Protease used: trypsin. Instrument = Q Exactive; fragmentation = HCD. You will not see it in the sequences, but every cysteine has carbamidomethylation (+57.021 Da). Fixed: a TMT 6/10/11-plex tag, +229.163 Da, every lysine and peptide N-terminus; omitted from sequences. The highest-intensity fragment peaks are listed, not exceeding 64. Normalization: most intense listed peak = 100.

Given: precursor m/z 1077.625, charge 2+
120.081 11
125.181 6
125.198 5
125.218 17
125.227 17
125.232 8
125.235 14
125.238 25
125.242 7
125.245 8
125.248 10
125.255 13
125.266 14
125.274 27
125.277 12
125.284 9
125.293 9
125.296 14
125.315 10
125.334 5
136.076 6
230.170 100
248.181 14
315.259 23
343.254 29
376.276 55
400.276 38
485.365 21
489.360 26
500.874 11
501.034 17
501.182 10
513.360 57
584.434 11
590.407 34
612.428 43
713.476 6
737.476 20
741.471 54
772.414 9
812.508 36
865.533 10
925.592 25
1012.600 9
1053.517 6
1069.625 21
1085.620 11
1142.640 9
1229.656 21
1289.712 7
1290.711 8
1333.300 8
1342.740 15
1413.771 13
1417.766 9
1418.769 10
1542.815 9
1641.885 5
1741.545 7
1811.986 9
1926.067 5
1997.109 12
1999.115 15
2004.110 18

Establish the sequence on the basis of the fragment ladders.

Charge 2+ and m/z 1077.625 put the neutral mass of the precursor at 2153.235 Da.

y-ion ladder, read starting at the C-terminus, from H2O plus a proton (19.018):
y1 376.276: +357.258 = K(+229.16)
y2 489.360: +113.084 = L/I
y3 590.407: +101.047 = T
y4 737.476: +147.069 = F
y5 865.533: +128.057 = Q
y6 1012.600: +147.067 = F
y7 1069.625: +57.025 = G
y8 1229.656: +160.031 = C(+57.02)
y9 1342.740: +113.084 = L/I
y10 1413.771: +71.031 = A
y11 1542.815: +129.044 = E
y12 1641.885: +99.070 = V
y14 1811.986: +170.101 = possibly A + V, or G + L/I (order not shown)
From the final y ion to the full peptide (MH+): 342.26 = L/I with the terminal +229.16

b ladder as read from the N-terminus, with a proton (1.007) as the base:
b1 343.254: +342.247 = L/I with the terminal +229.16
b2 400.276: +57.022 = G
b3 513.360: +113.084 = L/I
b4 612.428: +99.068 = V
b5 741.471: +129.043 = E
b6 812.508: +71.037 = A
b7 925.592: +113.084 = L/I
b8 1085.620: +160.028 = C(+57.02)
b9 1142.640: +57.020 = G
b10 1289.712: +147.072 = F
b11 1417.766: +128.054 = Q

Peptide: IGLVEALCGFQFTLK | calculated mass: 2153.232 Da. The ladders do not distinguish L from I.

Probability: 0.99
Fragment assignments: 376.276 is y1, 489.360 is y2, 590.407 is y3, 737.476 is y4, 865.533 is y5, 1012.600 is y6, 1069.625 is y7, 1229.656 is y8, 1342.740 is y9, 1413.771 is y10, 1542.815 is y11, 1641.885 is y12, 1811.986 is y14, 343.254 is b1, 400.276 is b2, 513.360 is b3, 612.428 is b4, 741.471 is b5, 812.508 is b6, 925.592 is b7, 1085.620 is b8, 1142.640 is b9, 1289.712 is b10, 1417.766 is b11, 315.259 is a1, 485.365 is a3, 584.434 is a4, 713.476 is a5, 120.081 is imm F, 230.170 is intact tag, 1290.711 is b10 isotope, 1418.769 is b11 isotope